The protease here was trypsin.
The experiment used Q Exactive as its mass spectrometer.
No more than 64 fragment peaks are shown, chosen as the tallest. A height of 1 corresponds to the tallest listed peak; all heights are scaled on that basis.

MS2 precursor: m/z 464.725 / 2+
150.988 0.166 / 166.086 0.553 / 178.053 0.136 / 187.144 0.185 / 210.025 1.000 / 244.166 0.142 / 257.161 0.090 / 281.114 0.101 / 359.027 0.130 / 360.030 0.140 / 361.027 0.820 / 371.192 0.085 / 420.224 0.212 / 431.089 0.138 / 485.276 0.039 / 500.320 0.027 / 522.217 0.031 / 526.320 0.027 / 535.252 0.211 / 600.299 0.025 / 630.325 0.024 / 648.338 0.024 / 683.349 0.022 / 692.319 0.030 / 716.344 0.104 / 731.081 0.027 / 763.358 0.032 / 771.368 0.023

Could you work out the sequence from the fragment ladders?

The neutral mass of the precursor (m/z 464.725, 2+) is 927.435 Da.

Reading from the N-terminal end, the b series starts at a proton (1.007):
b 257.161: +256.154 = a gap that could be K + Q
b 420.224: +163.063 = Y
b 535.252: +115.028 = D
b 648.338: +113.086 = L/I
b 763.358: +115.020 = D
How far from the last b ion to MH+ minus water? 147.07 = F

The steps fix [256.154 Da]YDLDF, where a mass stands for residues that they leave open. Leu and Ile weigh the same, so both are written L.

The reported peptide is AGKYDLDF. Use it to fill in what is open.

256.154: AGK, 256.154 by calculation
Calculated mass 927.434 Da; observed 927.435 Da.

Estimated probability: 0.99
Fragment matches:
m/z 166.086: y1
m/z 257.161: b3
m/z 281.114: y2
m/z 420.224: b4
m/z 535.252: b5
m/z 630.325: b6-H2O
m/z 648.338: b6
m/z 763.358: b7